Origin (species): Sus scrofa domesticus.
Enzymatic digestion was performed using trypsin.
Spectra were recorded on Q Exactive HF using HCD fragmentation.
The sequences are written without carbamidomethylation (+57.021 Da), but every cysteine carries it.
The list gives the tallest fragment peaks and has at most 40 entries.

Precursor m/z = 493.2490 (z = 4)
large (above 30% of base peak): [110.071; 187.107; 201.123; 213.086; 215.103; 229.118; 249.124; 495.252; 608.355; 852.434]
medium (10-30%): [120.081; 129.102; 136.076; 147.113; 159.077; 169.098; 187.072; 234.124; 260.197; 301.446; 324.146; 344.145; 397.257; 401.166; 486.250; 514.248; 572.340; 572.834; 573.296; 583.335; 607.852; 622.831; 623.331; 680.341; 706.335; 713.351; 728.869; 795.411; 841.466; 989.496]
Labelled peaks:
internal DI-CO: 201.123
immonium H: 110.071
y(7)+: 852.434
internal DI: 229.118
b(2)+: 215.103
y(8)++: 495.252
internal PD: 213.086
a(2)+: 187.107
internal AP: 169.098
internal DID: 344.145
y(4)+: 583.335
y(8)+: 989.496
y(1)-H2O+: 129.102
y(1)+: 147.113
internal DA-CO: 159.077
y(13)+++: 486.250
y(2)+: 260.197
y(12)++: 680.341
y(3)+: 397.257
y(6)+: 795.411
internal DA: 187.072
internal WH: 324.146
b(5)+: 514.248
y(13)++: 728.869
y(11)++ M+1: 623.331
y(11)++: 622.831
y(10)++: 573.296
Proposed peptide: VDIDAPDVGVHGPDWHLK - almost certain, 99%
Modified residues: none
Molecular formula: C89H132N24O27
Theoretical neutral mass: 1968.9694 Da
Precursor error: -1.3 ppm
Share of listed intensity explained: 73%
Precursor neutral mass: 1968.967 Da
Order taken from the database: V1-D2, I3-A5, G9-V10, P13-D14